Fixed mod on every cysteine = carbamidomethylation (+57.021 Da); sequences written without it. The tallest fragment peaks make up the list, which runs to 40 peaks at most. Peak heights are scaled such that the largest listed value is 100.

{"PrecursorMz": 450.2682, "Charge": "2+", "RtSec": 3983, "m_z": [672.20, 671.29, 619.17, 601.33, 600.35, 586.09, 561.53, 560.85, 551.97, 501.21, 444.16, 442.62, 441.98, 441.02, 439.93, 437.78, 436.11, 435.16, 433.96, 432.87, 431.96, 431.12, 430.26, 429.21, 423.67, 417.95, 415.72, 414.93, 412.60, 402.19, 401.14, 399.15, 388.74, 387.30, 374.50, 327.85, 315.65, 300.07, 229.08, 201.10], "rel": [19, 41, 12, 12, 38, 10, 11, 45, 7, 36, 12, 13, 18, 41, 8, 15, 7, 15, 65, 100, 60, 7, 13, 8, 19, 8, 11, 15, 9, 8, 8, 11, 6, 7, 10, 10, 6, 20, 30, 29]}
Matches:
1) DLAVNVLR | almost certain
PTMs: none; Share of listed intensity explained: 35%; Cleavages seen: 4 of 7; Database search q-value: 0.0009
Labelled peaks: 201.10 a2 | 229.08 b2 | 300.07 b3 | 387.30 y3 | 399.15 b4 | 441.02 parent-H2O^2+ | 501.21 y4 | 600.35 y5 | 601.33 y5 isotope | 671.29 y6 | 672.20 y6 isotope

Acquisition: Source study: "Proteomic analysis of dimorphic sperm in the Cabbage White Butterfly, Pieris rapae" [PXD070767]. organism=Pieris rapae rapae. The sample: health: wild-caught adult male. Protein cleavage by trypsin. Spectra were acquired by CID fragmentation; the instrument was Orbitrap Fusion Lumos. Fragment masses are of low resolution, good to about 0.5 m/z.